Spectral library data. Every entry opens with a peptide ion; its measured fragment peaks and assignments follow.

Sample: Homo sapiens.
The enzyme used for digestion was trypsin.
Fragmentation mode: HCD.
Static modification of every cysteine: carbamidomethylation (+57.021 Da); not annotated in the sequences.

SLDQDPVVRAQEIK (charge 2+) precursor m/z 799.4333
(101.071 6) = Q immonium
(129.103 33) = y1-H2O
(130.086 26) = y1-NH3
(133.061 5)
(147.113 47) = y1
(169.134 5) = int(PV-CO)
(173.129 67) = a2
(197.129 5) = int(PV)
(201.123 35) = b2
(226.083 4)
(227.066 5)
(229.101 7)
(242.187 5) = y2-H2O
(244.093 31) = int(DQ)
(244.165 6)
(258.146 4)
(260.197 43) = y2
(298.140 4) = b3-H2O
(316.151 20) = b3
(328.170 6)
(333.176 9)
(342.093 15)
(359.119 39) = int(DQD)
(371.231 8) = y3-H2O
(389.242 6) = y3
(444.208 6) = b4
(485.247 5) = int(RAQE)
(520.317 67) = y9²⁺
(541.226 6) = b5-H2O
(542.214 4) = b5-NH3
(559.236 27) = b5
(577.831 5) = y10²⁺
(588.336 5) = y5
(633.349 13) = y11-NH3²⁺
(634.808 7)
(641.859 27) = y11²⁺
(669.835 9) = b12²⁺
(699.374 26) = y12²⁺
(744.438 19) = y6
(752.444 5)
(755.371 4)
(768.894 4)
(769.392 12)
(780.437 23)
(782.467 6)
(790.428 7) = precursor-H2O²⁺
(790.925 9) = precursor-NH3²⁺
(843.507 9) = y7
(893.524 9)
(894.512 5)
(895.468 5)
(911.535 10)
(1010.528 5) = b9
(1022.610 9) = y9-NH3
(1039.627 100) = y9
(1081.549 5)
(1137.626 5) = y10-NH3
(1138.572 5)
(1154.656 17) = y10
(1209.617 9) = b11
(1310.660 4)
(1338.663 30) = b12
(1398.743 4)
(1451.756 10) = b13
Conf.: secure, 99%

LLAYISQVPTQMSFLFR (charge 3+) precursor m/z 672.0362
(120.082 11) = F immonium
(136.077 23) = Y immonium
(171.115 26) = int(PT-CO)
(175.121 24) = y1
(181.099 12) = int(PT-H2O)
(185.167 21)
(198.089 8) = int(SQ-H2O)
(199.110 24) = int(PT)
(199.182 98) = a2
(207.115 21) = int(AY-CO)
(213.162 13)
(216.100 50) = int(SQ)
(227.178 85) = b2
(230.116 7) = int(TQ)
(235.110 31) = int(AY)
(249.162 14) = int(YI-CO)
(277.157 12) = int(YI)
(298.215 49) = b3
(300.157 10)
(303.173 6)
(305.163 8) = y2-NH3
(309.159 26) = int(PTQ-H2O)
(311.174 15) = int(ISQ-H2O)
(315.169 20) = int(SQV)
(322.191 26) = y2
(327.170 30) = int(PTQ)
(329.185 15) = int(ISQ)
(348.195 39) = int(LAY)
(367.238 7)
(399.228 8)
(416.259 7)
(424.259 7)
(428.255 10) = int(ISQV)
(433.285 25) = a4
(435.276 21) = y3
(455.738 12) = y7-H2O²⁺
(461.280 42) = b4
(495.299 14)
(530.300 8)
(546.372 9) = a5
(554.790 10) = y9-H2O²⁺
(555.286 12) = y9-NH3²⁺
(563.284 7)
(563.795 43) = y9²⁺
(574.367 17) = b5
(582.346 27) = y4
(646.374 43)
(658.363 10)
(662.355 11)
(669.378 71) = y5
(676.374 8)
(775.442 10)
(789.458 12) = b7
(800.419 60) = y6
(832.454 20)
(888.528 12) = b8
(911.455 10) = y7-NH3
(928.480 37) = y7
(945.541 9)
(1029.529 27) = y8
(1039.514 10)
(1108.573 36) = y9-H2O
(1126.583 100) = y9
(1131.607 15)
Conf.: secure, 99%

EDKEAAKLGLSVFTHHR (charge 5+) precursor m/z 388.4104
(141.102 9)
(143.118 8) = int(LG-CO)
(147.113 10)
(157.108 12) = y1-H2O
(159.113 49) = int(SV-CO)
(171.113 8) = int(LG)
(175.119 57) = y1
(176.107 12)
(187.107 12) = int(SV)
(191.619 13)
(201.123 13) = int(LS)
(215.139 8)
(218.579 6)
(219.149 11)
(221.128 13) = int(FT-CO)
(225.122 39) = y3²⁺
(242.186 13) = int(KL)
(249.123 9) = int(FT)
(266.639 6) = y4-H2O²⁺
(272.171 20)
(275.207 6)
(275.645 37) = y4²⁺
(295.151 7)
(297.079 13)
(303.879 6)
(312.177 51) = y2
(314.875 24)
(315.126 16)
(337.151 9)
(340.174 11) = y5-H2O²⁺
(349.179 100) = y5²⁺
(355.069 6)
(355.161 7) = b3-H2O
(363.863 6)
(367.808 8)
(371.242 18)
(377.131 6)
(398.714 23) = y6²⁺
(402.571 8)
(406.202 7)
(409.454 6)
(412.291 7) = int(KLGL)
(425.226 22)
(433.224 12) = y7-H2O²⁺
(442.230 32) = y7²⁺
(448.744 15)
(449.236 55) = y3
(453.736 7)
(454.239 7)
(462.742 33) = b9-H2O²⁺
(466.193 12)
(484.203 23) = b4-H2O
(505.287 17)
(527.283 10) = y9²⁺
(535.359 14)
(547.283 10)
(550.284 57) = y4
(555.240 14) = b5-H2O
(583.824 8) = y10²⁺
(626.276 15) = b6-H2O
(643.303 13)
(664.402 9)
(697.351 52) = y5
(811.393 10)
Conf.: secure, 99%

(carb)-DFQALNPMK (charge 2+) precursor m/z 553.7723
(101.071 6) = Q immonium
(102.056 8)
(104.053 5) = M immonium
(110.072 5)
(115.087 6)
(120.073 6)
(120.081 100) = F immonium
(129.102 39) = y1-H2O
(130.065 6)
(130.087 33) = y1-NH3
(131.081 4)
(133.192 4)
(136.076 9)
(143.119 5)
(147.113 45) = y1
(150.264 4)
(153.103 5)
(157.134 6)
(165.102 6)
(171.113 4)
(173.128 7)
(174.057 5)
(183.113 6)
(183.149 36)
(185.129 4)
(185.165 9)
(187.144 7)
(197.127 7)
(200.140 5)
(201.124 16)
(211.144 68)
(213.159 4)
(215.139 5)
(231.170 5)
(235.108 18)
(244.165 17)
(258.144 5)
(260.197 5)
(263.104 6)
(276.135 19)
(278.153 7) = y2
(306.108 8) = b2
(308.200 5)
(310.212 24)
(326.174 6)
(328.223 62)
(347.155 7)
(369.176 5)
(375.205 43) = y3
(409.218 5)
(426.770 4)
(434.172 6) = b3
(471.245 4)
(489.254 7) = y4
(505.205 17) = b4
(602.335 18) = y5
(624.404 6)
(650.333 6)
(668.199 5)
(673.374 43) = y6
(674.366 16)
(693.304 8)
(784.401 20) = y7-NH3
(801.429 7) = y7
Conf.: secure, 99%